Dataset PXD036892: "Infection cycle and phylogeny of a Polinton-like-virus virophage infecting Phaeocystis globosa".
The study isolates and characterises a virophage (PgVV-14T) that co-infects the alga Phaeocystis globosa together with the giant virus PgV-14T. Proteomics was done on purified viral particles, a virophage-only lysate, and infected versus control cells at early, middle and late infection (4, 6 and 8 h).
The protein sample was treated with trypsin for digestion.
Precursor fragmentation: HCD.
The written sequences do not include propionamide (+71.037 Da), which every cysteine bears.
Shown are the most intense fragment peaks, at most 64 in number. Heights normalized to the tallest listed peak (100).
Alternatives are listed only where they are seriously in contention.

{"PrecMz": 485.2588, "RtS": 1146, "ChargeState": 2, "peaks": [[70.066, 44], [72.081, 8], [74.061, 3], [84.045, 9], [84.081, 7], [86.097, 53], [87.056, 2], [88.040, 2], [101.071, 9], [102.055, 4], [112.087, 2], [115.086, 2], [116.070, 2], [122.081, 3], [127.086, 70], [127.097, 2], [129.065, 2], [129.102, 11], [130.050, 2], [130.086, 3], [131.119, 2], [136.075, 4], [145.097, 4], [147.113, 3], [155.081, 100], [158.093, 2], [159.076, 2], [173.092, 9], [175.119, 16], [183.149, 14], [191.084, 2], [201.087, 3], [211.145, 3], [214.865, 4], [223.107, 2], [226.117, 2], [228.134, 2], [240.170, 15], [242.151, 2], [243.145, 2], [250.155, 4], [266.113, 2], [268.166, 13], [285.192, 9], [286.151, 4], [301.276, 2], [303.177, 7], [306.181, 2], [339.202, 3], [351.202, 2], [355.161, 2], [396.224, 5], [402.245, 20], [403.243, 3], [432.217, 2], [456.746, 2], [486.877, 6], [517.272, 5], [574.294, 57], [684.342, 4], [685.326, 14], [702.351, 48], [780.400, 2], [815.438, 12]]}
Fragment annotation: 155.081 b2 | 127.086 a2 | 574.294 y5 | 86.097 imm. L/I | 702.351 y6 | 70.066 imm. P | 402.245 y3 | 175.119 y1 | 240.170 a3 | 183.149 int(PI-CO) | 685.326 y6-NH3 | 268.166 b3 | 815.438 y7 | 84.045 imm. Q-NH3 | 101.071 imm. Q | 72.081 imm. V | 303.177 y2 | 517.272 y4 | 396.224 b4 | 684.342 y6-H2O | 286.151 y2-NH3 | 250.155 b3-H2O | 211.145 int(PI) | 339.202 int(PIQ) | 228.134 int(VQ) | 456.746 y8 2+ | 158.093 y1-NH3 | 88.040 imm. D | 112.087 imm. R-NH3 | 242.151 int(IQ)
First choice: GPIQGDVQR
Confidence in the match: near certain, 99%
Elemental formula: C40H68N14O14 | Precursor mass error: -0.9 ppm | Explained intensity: 83% | Backbone bonds with an ion: 8 of 8 | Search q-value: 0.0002 | Precursor neutral mass: 968.503 Da